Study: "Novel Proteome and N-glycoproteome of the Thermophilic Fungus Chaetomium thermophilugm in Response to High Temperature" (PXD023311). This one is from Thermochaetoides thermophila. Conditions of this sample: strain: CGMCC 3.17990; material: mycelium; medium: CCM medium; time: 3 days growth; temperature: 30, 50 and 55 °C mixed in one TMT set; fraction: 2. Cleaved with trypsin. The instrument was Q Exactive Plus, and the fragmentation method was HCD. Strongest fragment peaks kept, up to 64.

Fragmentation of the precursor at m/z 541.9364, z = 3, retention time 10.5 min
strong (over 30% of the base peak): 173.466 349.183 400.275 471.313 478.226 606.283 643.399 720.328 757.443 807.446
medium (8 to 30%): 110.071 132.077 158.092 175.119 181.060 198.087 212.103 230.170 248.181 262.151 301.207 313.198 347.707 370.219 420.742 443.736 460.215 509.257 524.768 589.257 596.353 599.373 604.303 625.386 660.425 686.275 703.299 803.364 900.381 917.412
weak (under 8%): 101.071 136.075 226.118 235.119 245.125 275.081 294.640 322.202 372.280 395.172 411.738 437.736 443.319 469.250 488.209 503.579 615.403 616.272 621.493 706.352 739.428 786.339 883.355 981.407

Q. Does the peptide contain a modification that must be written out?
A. Yes, specifically a TMT 6/10/11-plex tag on the N-terminus and oxidation on M7.

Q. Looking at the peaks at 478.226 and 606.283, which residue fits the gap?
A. Between the peaks lies a gap of 128.057, matching glutamine (Q), for which the residue mass is 128.059.

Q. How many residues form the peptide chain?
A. The peptide is 13 residues long.

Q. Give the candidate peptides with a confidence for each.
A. [TMT6plex]-AVAATNM[Oxidation]NQESSR - 99%

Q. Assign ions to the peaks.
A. y1 = 175.119; y2 = 262.151; y3 = 349.183; y4 = 478.226; y5 = 606.283; y6 = 720.328; y8 = 981.407; b1 = 301.207; b2 = 400.275; b3 = 471.313; b5 = 643.399; b6 = 757.443; y1-NH3 = 158.092; y2-NH3 = 245.125; y4-H2O = 460.215; y5-NH3 = 589.257; y5-H2O²⁺ = 294.640; y6-NH3 = 703.299; y7-CH4SO = 803.364; y8-CH4SO = 917.412; b5-H2O = 625.386; b6-H2O = 739.428; a2 = 372.280; a3 = 443.319; a5 = 615.403; imm(Q) = 101.071; whole tag = 230.170

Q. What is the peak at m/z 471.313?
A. That peak, m/z 471.313, is b3: the first 3 residues (AVA), charge 1+.